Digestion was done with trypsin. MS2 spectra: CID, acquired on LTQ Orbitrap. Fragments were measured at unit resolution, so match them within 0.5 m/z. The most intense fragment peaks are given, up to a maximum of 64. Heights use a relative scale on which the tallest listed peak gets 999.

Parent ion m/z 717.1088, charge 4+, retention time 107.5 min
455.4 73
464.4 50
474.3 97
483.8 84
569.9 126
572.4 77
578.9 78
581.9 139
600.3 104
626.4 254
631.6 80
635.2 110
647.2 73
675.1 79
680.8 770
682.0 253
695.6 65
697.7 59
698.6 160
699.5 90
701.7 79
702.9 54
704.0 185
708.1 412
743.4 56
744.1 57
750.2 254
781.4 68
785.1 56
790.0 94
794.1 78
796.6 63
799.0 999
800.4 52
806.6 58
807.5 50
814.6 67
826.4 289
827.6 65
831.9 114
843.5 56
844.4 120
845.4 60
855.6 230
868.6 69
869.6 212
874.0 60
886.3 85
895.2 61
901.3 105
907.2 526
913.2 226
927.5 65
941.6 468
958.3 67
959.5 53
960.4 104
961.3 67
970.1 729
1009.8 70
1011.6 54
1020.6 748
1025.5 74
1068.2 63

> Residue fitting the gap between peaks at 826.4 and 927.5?
A difference of 101.1 is observed; it matches threonine (T), residue mass 101.0.

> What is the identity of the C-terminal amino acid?
Arginine, i.e. R.

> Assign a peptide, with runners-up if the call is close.
KIGEGDLLTGGDLYATVFENSLMEHR
How sure: 99%

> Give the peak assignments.
y7: 886.3
y9^2+: 581.9
y10^2+: 631.6
y13^2+: 799.0
y14^2+: 855.6
y15^2+: 913.2
y16^2+: 941.6
y17^2+: 970.1
y18^2+: 1020.6
y18^3+: 680.8
b6: 600.3
b8: 826.4
b9: 927.5
b13^2+: 635.2
y13-H2O^2+: 790.0
b13-H2O^2+: 626.4
b14-H2O^2+: 708.1
b8 isotope: 827.6

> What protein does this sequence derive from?
V-type proton ATPase catalytic subunit A (KIW84_076861, A0A9D4VYX9, Pisum sativum), residues 142 to 167.

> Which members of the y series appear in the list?
y7, y9, y10, y13, y14, y15, y16, y17 and y18.

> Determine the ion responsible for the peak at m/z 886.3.
m/z: 886.3 | Ion: y7 | Description: the last 7 residues (NSLMEHR), charge 1+

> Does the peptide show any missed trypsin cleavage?
The count is 1, after K1.